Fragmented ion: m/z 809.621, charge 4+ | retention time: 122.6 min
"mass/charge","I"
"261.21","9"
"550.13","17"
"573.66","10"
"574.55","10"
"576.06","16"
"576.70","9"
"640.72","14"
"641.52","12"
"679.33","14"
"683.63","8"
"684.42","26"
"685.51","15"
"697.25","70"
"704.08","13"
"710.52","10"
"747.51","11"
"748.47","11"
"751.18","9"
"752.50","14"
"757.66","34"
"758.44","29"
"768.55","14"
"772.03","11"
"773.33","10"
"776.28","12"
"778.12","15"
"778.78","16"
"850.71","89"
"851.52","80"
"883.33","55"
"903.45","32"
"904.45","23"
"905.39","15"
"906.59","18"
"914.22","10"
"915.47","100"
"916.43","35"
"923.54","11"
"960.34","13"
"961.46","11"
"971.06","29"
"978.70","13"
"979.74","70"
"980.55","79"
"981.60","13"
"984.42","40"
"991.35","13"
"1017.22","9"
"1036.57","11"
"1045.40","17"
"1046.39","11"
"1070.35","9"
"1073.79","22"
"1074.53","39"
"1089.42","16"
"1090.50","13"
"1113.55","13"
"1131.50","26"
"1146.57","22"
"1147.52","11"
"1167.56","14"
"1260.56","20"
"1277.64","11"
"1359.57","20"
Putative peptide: AFVHWYVGEGMEEGEFSEAR[+10.0083]EDMAALEK[+8.0142]
Confidence in the match: firm, 99%
Molecular formula: C130[13C]12H205N29[15N]6O47S2 | Calculated monoisotopic mass: 3234.4393 Da | Cleavages seen: 10 of 27 | Order not shown by the fragments: A1-V7, G14-F16, E18-A24, A25-K28
Identified fragments: 684.42 y12 2+ | 704.08 b12 2+ | 768.55 b13 2+ | 850.71 y15 2+ | 903.45 b7 | 904.45 b7 isotope | 915.47 y16 2+ | 923.54 b24 3+ | 960.34 b8 | 978.70 b17 2+ | 979.74 y17 2+ | 1045.40 y18 2+ | 1089.42 b9 | 1090.50 b9 isotope | 1146.57 b10 | 1147.52 b10 isotope | 1277.64 b11

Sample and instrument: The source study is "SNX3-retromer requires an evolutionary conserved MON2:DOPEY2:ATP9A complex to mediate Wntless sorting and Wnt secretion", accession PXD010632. The origin of the sample is Homo sapiens. The peptides come from proteins digested with trypsin. Mass spectrometer: LTQ Orbitrap Velos. Fragmentation method: CID. Low-resolution MS/MS; allow 0.5 m/z on fragment masses.